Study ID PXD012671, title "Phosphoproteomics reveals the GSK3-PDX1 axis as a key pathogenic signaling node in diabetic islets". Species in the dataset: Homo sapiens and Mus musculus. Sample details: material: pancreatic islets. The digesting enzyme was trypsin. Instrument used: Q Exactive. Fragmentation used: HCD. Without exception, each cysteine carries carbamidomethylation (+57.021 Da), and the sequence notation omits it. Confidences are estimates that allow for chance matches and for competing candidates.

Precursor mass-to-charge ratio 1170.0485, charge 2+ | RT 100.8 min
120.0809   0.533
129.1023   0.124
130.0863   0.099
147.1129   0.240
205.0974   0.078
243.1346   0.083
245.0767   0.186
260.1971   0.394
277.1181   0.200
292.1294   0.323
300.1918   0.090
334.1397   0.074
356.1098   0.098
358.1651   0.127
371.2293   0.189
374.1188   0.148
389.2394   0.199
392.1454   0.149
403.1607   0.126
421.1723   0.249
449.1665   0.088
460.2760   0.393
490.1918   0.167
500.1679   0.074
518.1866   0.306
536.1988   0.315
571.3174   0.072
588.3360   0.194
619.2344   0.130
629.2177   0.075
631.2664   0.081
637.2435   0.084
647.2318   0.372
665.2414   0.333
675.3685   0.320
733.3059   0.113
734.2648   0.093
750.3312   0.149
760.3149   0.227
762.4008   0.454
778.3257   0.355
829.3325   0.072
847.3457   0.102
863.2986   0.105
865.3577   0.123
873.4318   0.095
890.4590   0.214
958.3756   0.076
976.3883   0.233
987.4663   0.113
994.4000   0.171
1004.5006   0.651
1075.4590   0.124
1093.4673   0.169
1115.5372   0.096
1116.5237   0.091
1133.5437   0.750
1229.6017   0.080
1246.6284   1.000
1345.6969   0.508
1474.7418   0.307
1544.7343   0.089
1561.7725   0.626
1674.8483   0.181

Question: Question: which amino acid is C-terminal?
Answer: The residue is lysine (K).

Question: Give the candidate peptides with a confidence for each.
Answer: SGFEDELSEVLENQSSQAELK
Est. probability: 0.99
Also possible: n/a

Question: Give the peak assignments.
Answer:
  147.1129 y(1)
  260.1971 y(2)
  389.2394 y(3)
  460.2760 y(4)
  588.3360 y(5)
  675.3685 y(6)
  762.4008 y(7)
  890.4590 y(8)
  1004.5006 y(9)
  1133.5437 y(10)
  1246.6284 y(11)
  1345.6969 y(12)
  1474.7418 y(13)
  1561.7725 y(14)
  1674.8483 y(15)
  292.1294 b(3)
  421.1723 b(4)
  536.1988 b(5)
  665.2414 b(6)
  778.3257 b(7)
  865.3577 b(8)
  994.4000 b(9)
  1093.4673 b(10)
  129.1023 y(1)-H2O
  130.0863 y(1)-NH3
  371.2293 y(3)-H2O
  873.4318 y(8)-NH3
  987.4663 y(9)-NH3
  1115.5372 y(10)-H2O
  1116.5237 y(10)-NH3
  1229.6017 y(11)-NH3
  1544.7343 y(14)-NH3
  403.1607 b(4)-H2O
  518.1866 b(5)-H2O
  647.2318 b(6)-H2O
  760.3149 b(7)-H2O
  847.3457 b(8)-H2O
  976.3883 b(9)-H2O
  1075.4590 b(10)-H2O
  637.2435 a(6)
  750.3312 a(7)
  205.0974 int GF
  243.1346 int EL
  245.0767 int ED
  277.1181 int FE
  334.1397 int GFE
  356.1098 int EDE-H2O
  374.1188 int EDE
  392.1454 int FED
  449.1665 int GFED
  120.0809 immonium F

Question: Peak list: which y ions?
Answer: y1, y2, y3, y4, y5, y6, y7, y8, y9, y10, y11, y12, y13, y14 and y15.

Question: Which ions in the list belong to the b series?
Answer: b3, b4, b5, b6, b7, b8, b9 and b10.